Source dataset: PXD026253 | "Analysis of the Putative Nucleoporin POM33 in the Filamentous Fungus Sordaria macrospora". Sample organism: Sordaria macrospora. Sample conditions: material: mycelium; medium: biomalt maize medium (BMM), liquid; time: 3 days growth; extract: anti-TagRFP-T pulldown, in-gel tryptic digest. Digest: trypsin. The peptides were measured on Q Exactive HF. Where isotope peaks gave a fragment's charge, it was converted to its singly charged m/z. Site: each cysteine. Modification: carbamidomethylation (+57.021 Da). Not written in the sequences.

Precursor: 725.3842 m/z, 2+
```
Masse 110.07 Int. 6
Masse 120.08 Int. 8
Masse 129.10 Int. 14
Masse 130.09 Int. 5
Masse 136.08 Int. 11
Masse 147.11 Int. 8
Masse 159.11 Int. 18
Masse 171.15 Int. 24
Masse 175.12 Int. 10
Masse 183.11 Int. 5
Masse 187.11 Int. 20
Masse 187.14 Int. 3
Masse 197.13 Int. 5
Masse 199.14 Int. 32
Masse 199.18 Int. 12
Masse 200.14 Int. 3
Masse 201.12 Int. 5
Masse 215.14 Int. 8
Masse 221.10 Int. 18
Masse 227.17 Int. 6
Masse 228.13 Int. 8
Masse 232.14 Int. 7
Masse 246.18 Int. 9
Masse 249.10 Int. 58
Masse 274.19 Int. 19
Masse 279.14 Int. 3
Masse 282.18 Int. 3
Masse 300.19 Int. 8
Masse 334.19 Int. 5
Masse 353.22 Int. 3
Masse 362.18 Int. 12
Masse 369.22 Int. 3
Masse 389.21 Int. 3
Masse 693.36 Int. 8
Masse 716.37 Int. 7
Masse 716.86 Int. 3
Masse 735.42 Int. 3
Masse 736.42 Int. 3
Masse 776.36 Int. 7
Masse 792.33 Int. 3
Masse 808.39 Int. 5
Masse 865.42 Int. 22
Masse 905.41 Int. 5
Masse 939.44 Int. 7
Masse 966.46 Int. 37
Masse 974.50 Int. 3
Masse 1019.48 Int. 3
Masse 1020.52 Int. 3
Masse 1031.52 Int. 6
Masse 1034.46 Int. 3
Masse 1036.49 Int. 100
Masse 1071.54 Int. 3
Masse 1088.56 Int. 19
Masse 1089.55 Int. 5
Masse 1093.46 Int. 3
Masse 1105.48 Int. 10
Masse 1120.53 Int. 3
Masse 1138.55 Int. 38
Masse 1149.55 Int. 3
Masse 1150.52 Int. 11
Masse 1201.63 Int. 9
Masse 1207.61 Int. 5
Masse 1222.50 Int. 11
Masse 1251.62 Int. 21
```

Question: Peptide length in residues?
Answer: Residues: 14.

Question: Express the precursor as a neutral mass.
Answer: 1448.754 Da [(m/z − 1.00728) × 2].

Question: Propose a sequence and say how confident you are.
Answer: VVITATGDNTFVGR
Conf.: very high, 99%

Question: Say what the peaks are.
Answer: [(1138.55, "y11"), (966.46, "y9"), (199.14, "b2"), (171.15, "a2"), (865.42, "y8"), (1251.62, "y12"), (175.12, "y1"), (1201.63, "b12-NH3"), (693.36, "y6"), (120.08, "Imm-F"), (232.14, "y2"), (808.39, "y7"), (1120.53, "y11-H2O"), (1019.48, "y10-H2O")]

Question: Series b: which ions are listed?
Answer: b2.

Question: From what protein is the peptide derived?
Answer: Plasma membrane ATPase (SMACR_02399, A0A8S8ZI81), residues 260 to 273.

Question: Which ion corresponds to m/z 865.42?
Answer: The ion y8 gives the peak at m/z 865.42; it corresponds to the last 8 residues (GDNTFVGR), charge 1+.